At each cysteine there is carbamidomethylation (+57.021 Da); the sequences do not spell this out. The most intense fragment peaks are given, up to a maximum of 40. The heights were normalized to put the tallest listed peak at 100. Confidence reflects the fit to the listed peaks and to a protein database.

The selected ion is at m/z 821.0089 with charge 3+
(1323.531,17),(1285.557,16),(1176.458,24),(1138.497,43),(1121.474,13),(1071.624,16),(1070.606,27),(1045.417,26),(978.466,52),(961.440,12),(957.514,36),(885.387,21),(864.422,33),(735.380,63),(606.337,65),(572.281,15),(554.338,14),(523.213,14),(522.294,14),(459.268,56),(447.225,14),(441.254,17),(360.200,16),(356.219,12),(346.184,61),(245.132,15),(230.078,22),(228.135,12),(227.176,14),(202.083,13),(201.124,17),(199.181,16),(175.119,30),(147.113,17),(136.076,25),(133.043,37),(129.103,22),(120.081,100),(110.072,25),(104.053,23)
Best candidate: NDTNFHGVCMFCNEEFLGNR (secure, 99%)
Mods: only the fixed ones
Chemical formula: C103H149N31O34S3
Calculated monoisotopic mass: 2460.0045 Da
Error: +0.1 ppm
Matched intensity: 72%
Taxon: Homo sapiens
Observed mass: 2460.005 Da
Interpreted peaks: {"immonium M": 104.053, "immonium H": 110.072, "immonium F": 120.081, "immonium C(cam)": 133.043, "y1": 175.119, "a2": 202.083, "b2": 230.078, "y3": 346.184, "EFLG internal": 447.225, "y4": 459.268, "b9 2+": 523.213, "y5": 606.337, "y6": 735.380, "y7": 864.422, "b8": 885.387, "y8-NH3": 961.440, "y8": 978.466, "b9": 1045.417, "y9-NH3": 1121.474, "y9": 1138.497, "b10": 1176.458, "y10": 1285.557, "b11": 1323.531}

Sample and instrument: The sample derives from Homo sapiens. Conditions of this sample: material: bladder tissue; method: LC-MS/MS, Q Exactive HF. Proteins were proteolysed with trypsin. Spectra were acquired by HCD fragmentation.